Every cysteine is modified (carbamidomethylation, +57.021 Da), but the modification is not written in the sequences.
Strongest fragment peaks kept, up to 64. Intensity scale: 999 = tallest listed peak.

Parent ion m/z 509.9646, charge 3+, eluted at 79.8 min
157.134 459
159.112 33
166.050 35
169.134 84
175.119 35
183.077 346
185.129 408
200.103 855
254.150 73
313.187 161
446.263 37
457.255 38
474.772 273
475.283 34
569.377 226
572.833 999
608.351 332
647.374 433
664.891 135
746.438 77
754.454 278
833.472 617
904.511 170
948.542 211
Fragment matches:
y1 175.119
b2-NH3 183.077
b2 200.103
internal PVG 254.150
b3 313.187
y8²⁺ 446.263
y9²⁺ 474.772
y5 569.377
y11²⁺ 572.833
y12²⁺ 608.351
y13²⁺ 664.891
y7 754.454
y9 948.542
ID: AQLAPVGHGQPVVVR
Reliability: firm, 99%
Not ruled out: n/a
PTMs: none | Error: +2.5 ppm | Bond coverage: 8 of 14 | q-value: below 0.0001 | Taxon: Pseudomonas putida | Observed mass: 1526.872 Da
Probable co-eluting peptide: IASVATSLGAK (2+, m/z 509.30): b2 185.129, y7 647.374, y8 746.438, y9 833.472, y10 904.511

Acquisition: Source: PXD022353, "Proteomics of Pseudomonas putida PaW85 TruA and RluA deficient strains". The biological source of the sample is Pseudomonas putida KT2440. The sample: strain: PaW85 (KT2440 isogenic); material: whole cells; genotype: wild type; medium: M9 glucose + casamino acids; time: mid-log phase. The protease used was trypsin. Acquisition was done on LTQ Orbitrap XL.